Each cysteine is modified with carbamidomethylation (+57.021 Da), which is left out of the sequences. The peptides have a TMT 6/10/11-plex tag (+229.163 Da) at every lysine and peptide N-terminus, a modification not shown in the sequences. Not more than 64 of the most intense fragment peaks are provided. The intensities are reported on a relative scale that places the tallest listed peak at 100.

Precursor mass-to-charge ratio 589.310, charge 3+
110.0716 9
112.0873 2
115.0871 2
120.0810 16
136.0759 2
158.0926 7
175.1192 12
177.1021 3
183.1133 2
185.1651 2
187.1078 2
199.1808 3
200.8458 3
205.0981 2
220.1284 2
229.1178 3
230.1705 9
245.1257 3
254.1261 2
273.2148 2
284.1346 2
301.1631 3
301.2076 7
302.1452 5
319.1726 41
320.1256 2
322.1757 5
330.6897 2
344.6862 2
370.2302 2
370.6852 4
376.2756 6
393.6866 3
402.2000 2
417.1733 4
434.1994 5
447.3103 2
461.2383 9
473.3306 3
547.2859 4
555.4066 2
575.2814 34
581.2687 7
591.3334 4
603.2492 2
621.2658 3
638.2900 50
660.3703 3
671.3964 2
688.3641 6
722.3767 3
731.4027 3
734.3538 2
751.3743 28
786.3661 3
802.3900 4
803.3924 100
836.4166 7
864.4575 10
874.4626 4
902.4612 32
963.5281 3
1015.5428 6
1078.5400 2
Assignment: ACNLDVILGFDGSR
Assignment confidence: firm
PTMs: only the fixed ones
Calculated monoisotopic mass: 1764.9032 Da
Intensity explained: 82%
Bonds covered: 12 of 13
Protein match: Collagen alpha-3(VI) chain (COL6A3, P12111)
Location: 1834-1847
Species: Homo sapiens
Order not shown by the fragments: G12-S13
Annotated peaks:
110.0716 9 ?
112.0873 2 immonium R-NH3
115.0871 2 ?
120.0810 16 immonium F
136.0759 2 ?
158.0926 7 y(1)-NH3
175.1192 12 y(1)
177.1021 3 int. GF-CO
183.1133 2 ?
185.1651 2 ?
187.1078 2 ?
199.1808 3 ?
200.8458 3 ?
205.0981 2 int. GF
220.1284 2 ?
229.1178 3 int. LD
230.1705 9 tag ion
245.1257 3 y(2)-NH3
254.1261 2 ?
273.2148 2 a(1)
284.1346 2 ?
301.1631 3 y(3)-H2O
301.2076 7 b(1)
302.1452 5 y(3)-NH3
319.1726 41 y(3)
320.1256 2 int. GFD
322.1757 5 ?
330.6897 2 ?
344.6862 2 ?
370.2302 2 ?
370.6852 4 ?
376.2756 6 ?
393.6866 3 ?
402.2000 2 ?
417.1733 4 y(4)-NH3
434.1994 5 y(4)
447.3103 2 ?
461.2383 9 b(2)
473.3306 3 ?
547.2859 4 a(3)
555.4066 2 ?
575.2814 34 b(3)
581.2687 7 y(5)
591.3334 4 ?
603.2492 2 ?
621.2658 3 y(6)-NH3
638.2900 50 y(6)
660.3703 3 a(4)
671.3964 2 ?
688.3641 6 b(4)
722.3767 3 ?
731.4027 3 ?
734.3538 2 y(7)-NH3
751.3743 28 y(7)
786.3661 3 b(5)-NH3
802.3900 4 ?
803.3924 100 b(5)
836.4166 7 ?
864.4575 10 y(8)
874.4626 4 a(6)
902.4612 32 b(6)
963.5281 3 y(9)
1015.5428 6 b(7)
1078.5400 2 ?

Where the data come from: The biological source of the sample is Homo sapiens. Experimental condition: run type: fraction series; material: synovial tissue; mixed groups: rheumatoid arthritis pools and osteoarthritis pools; extract: high pH reversed-phase peptide fraction. The peptides come from proteins digested with trypsin. Instrument: Q Exactive (fragmentation by HCD).